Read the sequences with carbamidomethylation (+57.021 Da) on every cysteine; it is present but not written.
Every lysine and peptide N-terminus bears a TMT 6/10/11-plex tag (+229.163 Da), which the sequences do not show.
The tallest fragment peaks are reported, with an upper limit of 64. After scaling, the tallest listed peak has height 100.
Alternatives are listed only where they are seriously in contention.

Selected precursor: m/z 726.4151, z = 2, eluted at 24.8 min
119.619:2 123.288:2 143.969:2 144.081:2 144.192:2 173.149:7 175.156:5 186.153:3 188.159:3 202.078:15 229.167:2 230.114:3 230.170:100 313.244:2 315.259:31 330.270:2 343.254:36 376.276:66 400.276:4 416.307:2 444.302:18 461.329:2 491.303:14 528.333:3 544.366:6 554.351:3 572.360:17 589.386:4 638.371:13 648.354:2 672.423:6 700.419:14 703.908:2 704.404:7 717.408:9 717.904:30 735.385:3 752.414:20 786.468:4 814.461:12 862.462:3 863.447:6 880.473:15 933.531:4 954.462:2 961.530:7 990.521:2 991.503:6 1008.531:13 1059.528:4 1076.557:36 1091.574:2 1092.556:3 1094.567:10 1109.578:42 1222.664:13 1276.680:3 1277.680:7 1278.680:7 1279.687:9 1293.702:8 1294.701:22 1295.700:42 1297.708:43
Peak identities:
376.276  y1 +K
491.303  y2 +D
638.371  y3 +F
752.414  y4 +N
880.473  y5 +Q
1008.531  y6 +Q
1109.578  y7 +T
343.254  b1 +I
444.302  b2 +T
572.360  b3 +Q
700.419  b4 +Q
814.461  b5 +N
961.530  b6 +F
1076.557  b7 +D
735.385  y4-NH3
862.462  y5-H2O
863.447  y5-NH3
990.521  y6-H2O
991.503  y6-NH3
1091.574  y7-H2O
1092.556  y7-NH3
554.351  b3-H2O
1059.528  b7-NH3
315.259  a1
416.307  a2
544.366  a3
672.423  a4
786.468  a5
933.531  a6
717.408  precursor-H2O^2
717.904  precursor-NH3^2
230.114  internal TQ
230.170  cleaved tag
Proposed peptide: ITQQNFDK
Assignment confidence: 99%
Modified residues: only the fixed ones
Error: -2.0 ppm
Share of listed intensity explained: 70%
Bond coverage: 7 of 7
Protein: Malate synthase (aceB, A0A411DK20)
Observed mass: 1450.816 Da

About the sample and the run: Sample origin: Chryseobacterium sp. P567. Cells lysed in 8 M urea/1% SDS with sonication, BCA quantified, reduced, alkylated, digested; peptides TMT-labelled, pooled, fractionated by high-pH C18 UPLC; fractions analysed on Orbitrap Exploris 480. Sample conditions: strain: WX1; material: cells; time: 24 h; medium: doxycycline degradation medium. The peptides result from digestion with trypsin. The peptide ions were fragmented by HCD; the mass spectrometer was Orbitrap Exploris 480.